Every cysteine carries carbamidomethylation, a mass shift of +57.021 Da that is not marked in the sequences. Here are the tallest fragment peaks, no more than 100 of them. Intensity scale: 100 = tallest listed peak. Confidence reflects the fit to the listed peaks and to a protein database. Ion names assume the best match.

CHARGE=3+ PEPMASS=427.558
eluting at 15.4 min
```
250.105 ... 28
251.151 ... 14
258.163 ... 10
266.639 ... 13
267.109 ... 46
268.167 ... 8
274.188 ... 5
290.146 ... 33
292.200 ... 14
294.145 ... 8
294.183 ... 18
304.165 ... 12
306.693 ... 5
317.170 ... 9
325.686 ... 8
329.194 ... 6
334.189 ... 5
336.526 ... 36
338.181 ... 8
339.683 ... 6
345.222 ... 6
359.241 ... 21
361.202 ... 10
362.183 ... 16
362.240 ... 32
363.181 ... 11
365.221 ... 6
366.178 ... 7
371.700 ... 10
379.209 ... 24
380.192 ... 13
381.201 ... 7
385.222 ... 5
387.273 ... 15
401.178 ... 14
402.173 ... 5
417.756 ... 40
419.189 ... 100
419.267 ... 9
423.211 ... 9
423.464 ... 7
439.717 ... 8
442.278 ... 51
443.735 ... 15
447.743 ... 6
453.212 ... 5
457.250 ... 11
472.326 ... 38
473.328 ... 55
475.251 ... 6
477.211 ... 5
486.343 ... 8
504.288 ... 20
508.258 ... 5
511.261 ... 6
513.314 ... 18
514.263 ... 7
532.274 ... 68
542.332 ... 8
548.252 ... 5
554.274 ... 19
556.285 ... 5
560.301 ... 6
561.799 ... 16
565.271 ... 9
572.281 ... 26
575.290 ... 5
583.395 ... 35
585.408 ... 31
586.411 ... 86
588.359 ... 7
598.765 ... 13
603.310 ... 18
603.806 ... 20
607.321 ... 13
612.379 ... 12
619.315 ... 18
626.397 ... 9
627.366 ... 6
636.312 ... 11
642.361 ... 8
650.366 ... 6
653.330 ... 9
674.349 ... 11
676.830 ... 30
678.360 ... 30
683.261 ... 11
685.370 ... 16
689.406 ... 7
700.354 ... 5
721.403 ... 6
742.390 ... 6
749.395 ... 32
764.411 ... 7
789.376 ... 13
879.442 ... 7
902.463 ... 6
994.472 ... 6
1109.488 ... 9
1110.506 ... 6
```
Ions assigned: y(2) = 290.146; y(3) = 419.189; y(4) = 532.274; y(4)++ = 266.639; y(5) = 603.310; y(6) = 674.349; y(7) = 789.376; y(8) = 902.463; b(3) = 379.209; b(5) = 607.321; b(5)++ = 304.165; b(6) = 678.360; b(6)++ = 339.683; b(7) = 749.395; y(3)-H2O = 401.178; y(4)-H2O = 514.263; y(9)-H2O++ = 511.261; y(10)-H2O++ = 575.290; b(3)-H2O = 361.202; b(3)-NH3 = 362.183; a(6) = 650.366; a(7) = 721.403; int(HID) = 366.178
Best hit: LQHIDAAIEDR
Estimated confidence: 99%
Alternative assignments: none found
Molecular formula: C54H89N17O19
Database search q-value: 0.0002
Protein: Uncharacterized protein (MXAN_4293, Q1D4F5)
Organism: Myxococcus xanthus
Measured neutral mass: 1279.652 Da

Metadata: organism=Myxococcus xanthus DK 1622. Sample conditions: strain: DK1622 background; material: cells. enzyme=trypsin. The instrument was Orbitrap Exploris 480, and the fragmentation method was HCD.